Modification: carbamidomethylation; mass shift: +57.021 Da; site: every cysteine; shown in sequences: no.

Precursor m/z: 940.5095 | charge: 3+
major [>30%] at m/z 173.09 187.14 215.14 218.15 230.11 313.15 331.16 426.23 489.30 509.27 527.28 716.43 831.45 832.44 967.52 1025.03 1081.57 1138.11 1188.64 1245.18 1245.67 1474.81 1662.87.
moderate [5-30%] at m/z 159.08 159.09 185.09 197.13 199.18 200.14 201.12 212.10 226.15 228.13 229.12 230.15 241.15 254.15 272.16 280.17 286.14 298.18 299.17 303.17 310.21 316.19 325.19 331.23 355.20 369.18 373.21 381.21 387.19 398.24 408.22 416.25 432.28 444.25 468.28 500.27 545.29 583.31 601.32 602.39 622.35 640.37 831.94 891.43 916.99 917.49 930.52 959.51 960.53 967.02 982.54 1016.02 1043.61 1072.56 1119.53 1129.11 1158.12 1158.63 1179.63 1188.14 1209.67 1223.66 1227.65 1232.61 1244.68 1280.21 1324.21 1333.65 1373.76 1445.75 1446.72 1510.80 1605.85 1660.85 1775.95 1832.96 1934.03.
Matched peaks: y2 (218.15) | y3 (331.23) | y4 (432.28) | y5 (489.30) | y6 (602.39) | y7 (716.43) | y8 (831.45) | y9 (930.52) | y10 (1043.61) | y11 (1158.63) | y12 (1245.67) | y13 (1373.76) | y14 (1474.81) | y15 (1605.85) | y16 (1662.87) | y16(2+) (831.94) | y17 (1775.95) | y18 (1832.96) | y18(2+) (916.99) | y19 (1934.03) | y19(2+) (967.52) | y20(2+) (1025.03) | y21(2+) (1081.57) | y22(2+) (1138.11) | y23(2+) (1188.64) | y24(2+) (1245.18) | y26(2+) (1324.21) | b2 (173.09) | b3 (230.11) | b4 (331.16) | b5 (444.25) | b6 (545.29) | y2-18 (200.14) | y2-17 (201.12) | y12-18 (1227.65) | y20-18(2+) (1016.02) | y21-18(2+) (1072.56) | y22-18(2+) (1129.11) | y23-18(2+) (1179.63) | b3-18 (212.10) | b4-18 (313.15) | b5-18 (426.23) | b6-18 (527.28) | b7-18 (640.37) | a4 (303.17) | a5 (416.25) | int. GT (159.08) | int. TL-28 (187.14) | int. TL-18 (197.13) | int. TL (215.14) | int. NL (228.13) | int. ID (229.12) | int. TK (230.15) | int. GTL-18 (254.15) | int. GTL (272.16) | int. TLT-18 (298.18) | int. TLT (316.19) | int. GTLT (373.21) | int. IDTG (387.19) | y16(2+) isotope (832.44) | y18(2+) isotope (917.49)
Best candidate: TAGTLTIIDTGIGMTKSDLVN(+0.98)NLGTIAK
Conf.: very likely, 95%
Calculated mass: 2818.4998 Da; Precursor error: +2.4 ppm; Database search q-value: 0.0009; Residues whose order the peaks leave open: T1-A2, A27-K28

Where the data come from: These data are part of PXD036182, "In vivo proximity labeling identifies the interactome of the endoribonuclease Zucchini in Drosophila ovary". Organism: Drosophila melanogaster. Sample conditions: material: ovary; genotype: transgenic Zucchini-TurboID; treatment: bait: Zucchini-TurboID; extract: streptavidin-enriched biotinylated peptides. Proteins were proteolysed with trypsin. The mass spectrometer used was Orbitrap Eclipse, with HCD as the fragmentation method.